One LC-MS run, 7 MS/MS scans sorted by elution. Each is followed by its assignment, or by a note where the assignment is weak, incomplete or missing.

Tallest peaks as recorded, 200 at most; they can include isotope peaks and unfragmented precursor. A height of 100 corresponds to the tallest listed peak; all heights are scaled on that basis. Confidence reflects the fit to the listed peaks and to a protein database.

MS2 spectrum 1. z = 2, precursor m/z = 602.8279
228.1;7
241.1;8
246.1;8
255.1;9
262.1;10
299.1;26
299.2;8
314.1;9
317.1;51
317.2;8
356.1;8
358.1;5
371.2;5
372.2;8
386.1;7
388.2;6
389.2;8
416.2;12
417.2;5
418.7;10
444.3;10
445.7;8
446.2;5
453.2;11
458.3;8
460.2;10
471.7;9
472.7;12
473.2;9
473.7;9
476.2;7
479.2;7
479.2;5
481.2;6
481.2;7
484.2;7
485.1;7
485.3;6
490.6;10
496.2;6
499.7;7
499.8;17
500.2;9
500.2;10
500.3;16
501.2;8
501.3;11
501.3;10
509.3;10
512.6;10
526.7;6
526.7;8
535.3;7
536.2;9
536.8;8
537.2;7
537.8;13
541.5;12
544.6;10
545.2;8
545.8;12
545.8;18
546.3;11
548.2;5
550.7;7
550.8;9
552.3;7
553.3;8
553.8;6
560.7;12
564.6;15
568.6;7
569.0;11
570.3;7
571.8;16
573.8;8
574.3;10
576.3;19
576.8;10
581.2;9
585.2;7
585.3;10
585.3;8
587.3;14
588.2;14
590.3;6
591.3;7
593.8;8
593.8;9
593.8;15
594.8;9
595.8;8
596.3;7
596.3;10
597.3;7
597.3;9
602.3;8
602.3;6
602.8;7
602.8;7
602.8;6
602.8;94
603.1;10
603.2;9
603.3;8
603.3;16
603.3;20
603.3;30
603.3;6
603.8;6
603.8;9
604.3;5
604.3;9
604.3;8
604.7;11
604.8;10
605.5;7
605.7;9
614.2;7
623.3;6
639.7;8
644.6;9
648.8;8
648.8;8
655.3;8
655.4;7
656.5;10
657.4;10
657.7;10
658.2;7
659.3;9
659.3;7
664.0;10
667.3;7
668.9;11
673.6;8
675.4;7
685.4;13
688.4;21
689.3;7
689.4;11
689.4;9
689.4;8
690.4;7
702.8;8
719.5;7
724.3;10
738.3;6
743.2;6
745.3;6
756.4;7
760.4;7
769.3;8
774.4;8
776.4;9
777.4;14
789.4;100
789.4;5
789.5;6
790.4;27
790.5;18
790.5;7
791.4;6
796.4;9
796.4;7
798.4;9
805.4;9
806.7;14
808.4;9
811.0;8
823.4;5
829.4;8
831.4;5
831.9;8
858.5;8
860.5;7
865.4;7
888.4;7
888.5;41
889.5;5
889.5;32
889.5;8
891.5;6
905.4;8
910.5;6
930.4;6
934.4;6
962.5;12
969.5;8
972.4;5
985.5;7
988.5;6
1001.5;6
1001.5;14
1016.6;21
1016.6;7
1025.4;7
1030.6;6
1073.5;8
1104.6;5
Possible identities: none found

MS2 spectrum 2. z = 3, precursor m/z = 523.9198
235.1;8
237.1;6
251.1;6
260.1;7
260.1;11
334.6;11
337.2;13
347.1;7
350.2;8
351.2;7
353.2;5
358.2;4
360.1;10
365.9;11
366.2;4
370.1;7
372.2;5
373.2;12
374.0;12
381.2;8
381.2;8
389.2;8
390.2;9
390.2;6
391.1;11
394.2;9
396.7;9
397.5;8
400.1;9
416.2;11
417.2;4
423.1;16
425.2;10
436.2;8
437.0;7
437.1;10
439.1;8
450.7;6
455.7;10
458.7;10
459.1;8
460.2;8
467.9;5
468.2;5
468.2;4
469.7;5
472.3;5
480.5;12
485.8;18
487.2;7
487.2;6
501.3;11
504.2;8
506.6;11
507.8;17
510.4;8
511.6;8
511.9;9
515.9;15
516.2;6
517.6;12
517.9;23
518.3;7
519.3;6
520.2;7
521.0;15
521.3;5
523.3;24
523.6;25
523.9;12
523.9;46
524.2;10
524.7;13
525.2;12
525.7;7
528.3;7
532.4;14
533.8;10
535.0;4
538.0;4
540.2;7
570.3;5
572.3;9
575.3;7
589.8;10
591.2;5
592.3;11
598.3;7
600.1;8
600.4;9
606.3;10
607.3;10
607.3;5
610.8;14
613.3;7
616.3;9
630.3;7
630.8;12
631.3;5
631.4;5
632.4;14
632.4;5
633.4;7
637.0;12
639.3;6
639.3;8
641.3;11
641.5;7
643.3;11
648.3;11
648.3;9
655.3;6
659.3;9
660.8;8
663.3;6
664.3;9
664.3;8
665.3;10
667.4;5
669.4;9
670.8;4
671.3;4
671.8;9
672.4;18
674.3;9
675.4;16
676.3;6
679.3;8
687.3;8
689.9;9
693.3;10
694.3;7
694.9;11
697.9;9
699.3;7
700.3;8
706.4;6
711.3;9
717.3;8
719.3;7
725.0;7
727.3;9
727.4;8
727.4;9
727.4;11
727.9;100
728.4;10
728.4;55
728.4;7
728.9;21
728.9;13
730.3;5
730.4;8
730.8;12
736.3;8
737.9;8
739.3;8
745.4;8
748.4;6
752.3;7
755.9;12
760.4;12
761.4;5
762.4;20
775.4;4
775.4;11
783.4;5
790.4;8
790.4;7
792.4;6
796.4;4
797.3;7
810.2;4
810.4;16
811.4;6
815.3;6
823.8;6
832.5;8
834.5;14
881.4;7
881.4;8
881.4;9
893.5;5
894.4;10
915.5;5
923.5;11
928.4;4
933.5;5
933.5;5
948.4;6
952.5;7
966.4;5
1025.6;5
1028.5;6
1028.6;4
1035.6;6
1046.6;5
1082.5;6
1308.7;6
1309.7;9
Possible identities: no peptide assigned

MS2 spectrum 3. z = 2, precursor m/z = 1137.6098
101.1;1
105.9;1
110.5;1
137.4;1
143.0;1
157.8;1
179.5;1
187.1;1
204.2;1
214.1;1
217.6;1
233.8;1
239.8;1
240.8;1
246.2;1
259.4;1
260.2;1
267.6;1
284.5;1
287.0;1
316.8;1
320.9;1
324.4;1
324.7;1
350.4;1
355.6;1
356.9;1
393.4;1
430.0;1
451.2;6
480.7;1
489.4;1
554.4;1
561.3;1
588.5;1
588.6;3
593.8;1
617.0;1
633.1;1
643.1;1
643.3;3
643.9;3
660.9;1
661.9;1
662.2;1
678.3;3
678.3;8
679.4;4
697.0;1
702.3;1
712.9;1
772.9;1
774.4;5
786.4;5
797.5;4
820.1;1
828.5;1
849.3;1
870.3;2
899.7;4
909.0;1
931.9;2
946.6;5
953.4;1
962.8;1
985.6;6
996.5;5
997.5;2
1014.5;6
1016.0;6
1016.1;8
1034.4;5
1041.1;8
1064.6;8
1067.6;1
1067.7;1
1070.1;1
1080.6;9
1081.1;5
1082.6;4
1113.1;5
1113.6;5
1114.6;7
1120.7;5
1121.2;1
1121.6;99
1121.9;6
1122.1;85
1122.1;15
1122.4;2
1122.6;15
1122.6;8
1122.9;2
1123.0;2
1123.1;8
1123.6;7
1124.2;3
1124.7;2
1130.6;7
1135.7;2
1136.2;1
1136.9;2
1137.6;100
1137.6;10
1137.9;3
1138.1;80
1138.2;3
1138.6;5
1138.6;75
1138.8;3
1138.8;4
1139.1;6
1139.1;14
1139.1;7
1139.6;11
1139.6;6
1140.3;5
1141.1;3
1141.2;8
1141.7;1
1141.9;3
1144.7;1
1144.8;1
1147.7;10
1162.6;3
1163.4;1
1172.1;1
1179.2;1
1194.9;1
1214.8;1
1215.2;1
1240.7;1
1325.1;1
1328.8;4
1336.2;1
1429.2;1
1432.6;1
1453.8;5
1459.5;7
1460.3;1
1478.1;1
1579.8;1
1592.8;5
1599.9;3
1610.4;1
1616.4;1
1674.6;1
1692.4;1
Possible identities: no peptide assigned

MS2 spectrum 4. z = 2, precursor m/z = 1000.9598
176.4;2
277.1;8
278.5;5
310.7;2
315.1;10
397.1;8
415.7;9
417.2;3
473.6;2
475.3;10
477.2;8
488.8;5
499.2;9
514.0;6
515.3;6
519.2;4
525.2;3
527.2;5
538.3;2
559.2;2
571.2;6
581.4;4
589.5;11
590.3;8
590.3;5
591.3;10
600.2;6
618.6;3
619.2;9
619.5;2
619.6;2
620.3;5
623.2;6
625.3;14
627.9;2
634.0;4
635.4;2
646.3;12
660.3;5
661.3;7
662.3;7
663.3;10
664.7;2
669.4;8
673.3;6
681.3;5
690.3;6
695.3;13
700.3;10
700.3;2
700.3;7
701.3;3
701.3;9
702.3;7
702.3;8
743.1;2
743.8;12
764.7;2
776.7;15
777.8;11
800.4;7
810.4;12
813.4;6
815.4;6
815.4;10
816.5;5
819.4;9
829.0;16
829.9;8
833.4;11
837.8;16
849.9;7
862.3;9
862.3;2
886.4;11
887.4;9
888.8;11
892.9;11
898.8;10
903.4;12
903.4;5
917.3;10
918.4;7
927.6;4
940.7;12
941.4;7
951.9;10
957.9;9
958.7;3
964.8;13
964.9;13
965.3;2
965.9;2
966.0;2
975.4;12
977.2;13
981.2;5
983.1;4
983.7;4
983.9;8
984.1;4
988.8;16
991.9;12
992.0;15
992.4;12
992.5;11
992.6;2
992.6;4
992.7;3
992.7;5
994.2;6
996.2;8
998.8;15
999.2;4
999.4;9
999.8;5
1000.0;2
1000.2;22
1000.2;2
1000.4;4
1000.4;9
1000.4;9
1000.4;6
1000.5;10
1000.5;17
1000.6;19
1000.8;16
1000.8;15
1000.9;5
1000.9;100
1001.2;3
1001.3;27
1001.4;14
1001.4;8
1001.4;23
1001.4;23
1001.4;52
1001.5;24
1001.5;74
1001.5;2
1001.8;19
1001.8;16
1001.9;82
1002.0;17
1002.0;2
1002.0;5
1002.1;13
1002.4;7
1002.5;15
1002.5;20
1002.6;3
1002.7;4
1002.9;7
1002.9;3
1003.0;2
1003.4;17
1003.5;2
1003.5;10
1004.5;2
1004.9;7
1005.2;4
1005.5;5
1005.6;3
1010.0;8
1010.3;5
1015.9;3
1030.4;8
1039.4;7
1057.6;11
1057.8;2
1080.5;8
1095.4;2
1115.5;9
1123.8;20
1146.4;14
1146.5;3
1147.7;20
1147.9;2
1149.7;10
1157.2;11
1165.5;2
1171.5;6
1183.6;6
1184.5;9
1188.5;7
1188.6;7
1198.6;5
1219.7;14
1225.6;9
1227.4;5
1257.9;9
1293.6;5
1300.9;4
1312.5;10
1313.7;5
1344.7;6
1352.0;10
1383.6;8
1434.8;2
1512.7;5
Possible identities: no reliable match

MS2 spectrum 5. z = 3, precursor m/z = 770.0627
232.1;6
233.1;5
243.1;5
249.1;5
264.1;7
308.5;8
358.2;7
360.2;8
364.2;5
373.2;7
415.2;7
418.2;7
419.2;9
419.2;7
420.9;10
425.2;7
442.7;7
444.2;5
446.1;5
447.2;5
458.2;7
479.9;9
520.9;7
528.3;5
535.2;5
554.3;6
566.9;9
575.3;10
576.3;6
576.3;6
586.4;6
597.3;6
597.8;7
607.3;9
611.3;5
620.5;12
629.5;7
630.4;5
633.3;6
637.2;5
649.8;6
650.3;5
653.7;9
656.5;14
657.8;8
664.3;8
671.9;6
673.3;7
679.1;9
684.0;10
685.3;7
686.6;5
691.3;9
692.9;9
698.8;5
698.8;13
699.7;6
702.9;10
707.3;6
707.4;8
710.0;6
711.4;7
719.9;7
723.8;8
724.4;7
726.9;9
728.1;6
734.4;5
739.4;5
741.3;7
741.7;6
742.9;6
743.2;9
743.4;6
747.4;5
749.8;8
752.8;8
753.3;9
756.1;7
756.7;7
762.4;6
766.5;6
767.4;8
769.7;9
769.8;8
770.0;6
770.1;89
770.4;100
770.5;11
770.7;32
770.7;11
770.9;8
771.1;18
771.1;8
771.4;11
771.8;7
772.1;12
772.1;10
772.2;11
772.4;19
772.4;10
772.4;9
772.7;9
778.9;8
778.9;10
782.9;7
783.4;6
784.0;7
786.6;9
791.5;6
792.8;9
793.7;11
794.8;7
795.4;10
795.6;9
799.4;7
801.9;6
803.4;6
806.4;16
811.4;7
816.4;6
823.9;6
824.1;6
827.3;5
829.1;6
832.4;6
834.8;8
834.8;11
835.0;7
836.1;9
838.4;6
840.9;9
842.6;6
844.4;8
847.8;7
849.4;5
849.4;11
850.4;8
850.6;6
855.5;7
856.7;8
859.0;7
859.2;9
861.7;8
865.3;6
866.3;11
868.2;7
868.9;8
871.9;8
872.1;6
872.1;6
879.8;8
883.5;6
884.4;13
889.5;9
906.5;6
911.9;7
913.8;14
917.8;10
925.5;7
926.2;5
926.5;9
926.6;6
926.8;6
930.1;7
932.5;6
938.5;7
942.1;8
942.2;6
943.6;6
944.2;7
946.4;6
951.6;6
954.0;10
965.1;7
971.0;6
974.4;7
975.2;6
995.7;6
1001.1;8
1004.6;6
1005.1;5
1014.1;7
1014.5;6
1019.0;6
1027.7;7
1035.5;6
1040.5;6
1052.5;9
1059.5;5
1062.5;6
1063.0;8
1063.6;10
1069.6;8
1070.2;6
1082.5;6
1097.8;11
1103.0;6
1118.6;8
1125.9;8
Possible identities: unassigned

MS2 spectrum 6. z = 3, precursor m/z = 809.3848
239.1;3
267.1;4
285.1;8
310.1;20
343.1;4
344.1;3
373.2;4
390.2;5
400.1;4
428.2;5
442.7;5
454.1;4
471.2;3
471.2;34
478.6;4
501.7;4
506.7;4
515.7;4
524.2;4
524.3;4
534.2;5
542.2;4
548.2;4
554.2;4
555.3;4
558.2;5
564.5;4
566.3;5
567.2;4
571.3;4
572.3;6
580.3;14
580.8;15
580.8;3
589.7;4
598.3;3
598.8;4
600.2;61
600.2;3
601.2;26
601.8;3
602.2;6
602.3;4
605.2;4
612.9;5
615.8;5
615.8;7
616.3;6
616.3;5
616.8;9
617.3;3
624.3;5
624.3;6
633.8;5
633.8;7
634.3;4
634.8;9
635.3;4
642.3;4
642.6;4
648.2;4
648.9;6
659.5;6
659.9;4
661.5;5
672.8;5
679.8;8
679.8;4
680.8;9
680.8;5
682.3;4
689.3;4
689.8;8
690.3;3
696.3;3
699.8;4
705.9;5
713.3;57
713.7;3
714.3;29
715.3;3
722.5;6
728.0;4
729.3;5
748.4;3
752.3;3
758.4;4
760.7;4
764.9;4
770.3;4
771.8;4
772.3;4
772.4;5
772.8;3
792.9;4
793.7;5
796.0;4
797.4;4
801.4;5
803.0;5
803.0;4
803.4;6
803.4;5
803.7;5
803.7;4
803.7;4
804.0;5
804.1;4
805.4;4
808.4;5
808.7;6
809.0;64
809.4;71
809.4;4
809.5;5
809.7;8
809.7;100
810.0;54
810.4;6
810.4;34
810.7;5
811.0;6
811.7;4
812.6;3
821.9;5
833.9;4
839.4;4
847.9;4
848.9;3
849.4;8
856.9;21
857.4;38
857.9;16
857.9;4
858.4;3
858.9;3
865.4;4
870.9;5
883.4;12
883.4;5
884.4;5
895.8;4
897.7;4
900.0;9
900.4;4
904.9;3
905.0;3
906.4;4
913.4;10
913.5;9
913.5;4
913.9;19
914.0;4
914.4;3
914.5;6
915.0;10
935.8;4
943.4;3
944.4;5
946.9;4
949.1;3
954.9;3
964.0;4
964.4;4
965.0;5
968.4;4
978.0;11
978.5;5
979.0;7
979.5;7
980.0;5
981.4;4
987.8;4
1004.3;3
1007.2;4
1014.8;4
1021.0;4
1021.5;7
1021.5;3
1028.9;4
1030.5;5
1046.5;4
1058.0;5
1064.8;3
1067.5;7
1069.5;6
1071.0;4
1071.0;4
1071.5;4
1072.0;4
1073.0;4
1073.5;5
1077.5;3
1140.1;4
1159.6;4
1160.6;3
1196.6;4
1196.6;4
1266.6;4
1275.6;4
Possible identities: not identified

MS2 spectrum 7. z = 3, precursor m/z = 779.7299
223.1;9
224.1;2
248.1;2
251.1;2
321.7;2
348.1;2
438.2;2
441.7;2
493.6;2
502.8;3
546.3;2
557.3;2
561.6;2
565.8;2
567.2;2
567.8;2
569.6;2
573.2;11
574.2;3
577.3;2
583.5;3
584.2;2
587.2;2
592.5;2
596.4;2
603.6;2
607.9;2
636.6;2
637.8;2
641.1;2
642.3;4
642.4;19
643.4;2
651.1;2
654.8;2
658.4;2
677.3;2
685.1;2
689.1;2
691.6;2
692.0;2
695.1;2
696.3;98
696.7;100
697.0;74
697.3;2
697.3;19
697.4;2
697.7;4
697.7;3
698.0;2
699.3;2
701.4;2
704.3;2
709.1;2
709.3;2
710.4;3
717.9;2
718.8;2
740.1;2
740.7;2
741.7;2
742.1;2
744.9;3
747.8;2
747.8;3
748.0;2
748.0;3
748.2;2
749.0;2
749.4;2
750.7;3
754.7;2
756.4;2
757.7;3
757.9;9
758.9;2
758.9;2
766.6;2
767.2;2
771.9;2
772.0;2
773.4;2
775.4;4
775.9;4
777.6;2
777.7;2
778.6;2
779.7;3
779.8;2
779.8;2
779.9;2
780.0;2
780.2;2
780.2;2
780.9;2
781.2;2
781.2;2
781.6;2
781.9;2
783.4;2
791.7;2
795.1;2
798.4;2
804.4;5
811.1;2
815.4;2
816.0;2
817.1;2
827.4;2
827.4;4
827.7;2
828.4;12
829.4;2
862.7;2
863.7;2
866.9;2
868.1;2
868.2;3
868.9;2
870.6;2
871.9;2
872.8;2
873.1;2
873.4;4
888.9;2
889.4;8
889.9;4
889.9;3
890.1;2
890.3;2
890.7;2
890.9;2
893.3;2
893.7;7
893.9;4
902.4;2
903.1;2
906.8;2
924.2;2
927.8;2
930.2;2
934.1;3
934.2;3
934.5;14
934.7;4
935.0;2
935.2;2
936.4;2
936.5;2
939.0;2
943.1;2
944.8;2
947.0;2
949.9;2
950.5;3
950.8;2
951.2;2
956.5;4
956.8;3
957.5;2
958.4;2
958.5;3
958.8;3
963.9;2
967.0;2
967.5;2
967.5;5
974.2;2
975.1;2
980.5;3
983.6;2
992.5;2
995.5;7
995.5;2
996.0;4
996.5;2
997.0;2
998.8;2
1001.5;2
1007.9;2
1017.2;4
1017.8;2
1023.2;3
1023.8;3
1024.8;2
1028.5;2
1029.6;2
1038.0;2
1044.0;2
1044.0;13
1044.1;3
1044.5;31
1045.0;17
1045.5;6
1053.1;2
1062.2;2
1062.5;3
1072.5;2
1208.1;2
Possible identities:
1) SYPGGVFDPLGLSKDPAAFAEAK, 0.50
Annotated peaks: y21^3 (696.7), y21^2 (1044.5), a2 (223.1), y15^2 (757.9), y17^2 (889.4), y8 (804.4)

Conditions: Species of origin: Euglena gracilis. Euglena gracilis cells were grown aerobically in nitrogen-free medium and then shifted to sealed, dark, non-shaken anaerobic incubation for 2 days, to study metabolic adaptation to anoxia. Global proteome, phosphoproteome and ubiquitome were profiled with three biological replicates per condition; these runs are the ubiquitinome (K-GG enriched) set. The sample: strain: NIES-48; material: cells; treatment: aerobic; medium: nitrogen-free modified Cramer-Myers medium pH 3.5; extract: K-epsilon-GG ubiquitin remnant peptide enrichment; method: timsTOF HT, 60 min gradient, DDA. The proteins were cleaved with trypsin. MS2 resolution: low (0.5 m/z tolerance).